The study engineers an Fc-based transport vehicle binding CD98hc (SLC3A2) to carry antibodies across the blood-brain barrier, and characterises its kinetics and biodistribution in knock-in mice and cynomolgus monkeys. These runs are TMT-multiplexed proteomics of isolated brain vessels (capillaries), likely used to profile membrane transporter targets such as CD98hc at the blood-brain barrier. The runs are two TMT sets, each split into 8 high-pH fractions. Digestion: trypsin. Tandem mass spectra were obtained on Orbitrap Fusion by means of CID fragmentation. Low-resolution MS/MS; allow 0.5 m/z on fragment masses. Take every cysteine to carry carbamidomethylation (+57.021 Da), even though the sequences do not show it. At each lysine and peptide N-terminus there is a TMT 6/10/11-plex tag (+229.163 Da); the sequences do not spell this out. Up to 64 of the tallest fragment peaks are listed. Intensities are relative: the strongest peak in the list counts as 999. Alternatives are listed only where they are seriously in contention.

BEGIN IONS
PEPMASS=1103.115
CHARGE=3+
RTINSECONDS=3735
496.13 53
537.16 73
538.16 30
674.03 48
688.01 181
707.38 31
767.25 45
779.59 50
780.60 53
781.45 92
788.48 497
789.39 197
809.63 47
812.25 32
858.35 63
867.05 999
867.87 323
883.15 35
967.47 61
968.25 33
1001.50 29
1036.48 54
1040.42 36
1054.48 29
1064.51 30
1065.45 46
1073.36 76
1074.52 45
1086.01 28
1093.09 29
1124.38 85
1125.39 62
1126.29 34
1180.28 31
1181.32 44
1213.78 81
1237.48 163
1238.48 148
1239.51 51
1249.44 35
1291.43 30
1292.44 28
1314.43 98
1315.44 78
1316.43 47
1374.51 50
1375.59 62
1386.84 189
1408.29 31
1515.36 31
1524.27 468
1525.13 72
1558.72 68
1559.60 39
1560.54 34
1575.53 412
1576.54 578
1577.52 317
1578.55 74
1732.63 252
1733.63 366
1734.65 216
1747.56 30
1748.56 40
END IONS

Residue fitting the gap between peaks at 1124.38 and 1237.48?
Peak-to-peak difference 113.10; matches leucine or isoleucine (L/I), residue mass 113.08.

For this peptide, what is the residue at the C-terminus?
R (arginine).

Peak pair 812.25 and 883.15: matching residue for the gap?
The distance between the peaks is 70.90, which fits the residue mass of alanine (A), 71.04.

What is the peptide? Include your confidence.
TCSECQELHWGDPGLQCHACDCDSR (0.99)

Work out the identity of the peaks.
{"b12 2+": 867.05, "y13 2+": 788.48, "y13": 1575.53, "b12": 1732.63, "b9 2+": 688.01, "b8": 1237.48, "b8 M+1": 1238.48, "b7": 1124.38, "y4": 537.16, "b7 M+1": 1125.39, "b9": 1374.51, "y15 M+1": 1748.56, "y7": 883.15, "y6": 812.25, "y9": 1180.28, "b4": 707.38, "y15": 1747.56, "y4 M+1": 538.16, "b16 2+": 1064.51}

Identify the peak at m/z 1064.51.
At m/z 1064.51 the ion is b16 2+, which denotes the first 16 residues (TCSECQELHWGDPGLQ), charge 2+.

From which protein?
Laminin subunit beta-2 (LAMB2, P55268), residues 1124 to 1148.

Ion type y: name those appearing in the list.
y4, y6, y7, y9, y13 and y15.

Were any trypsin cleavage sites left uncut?
Missed cleavages: none.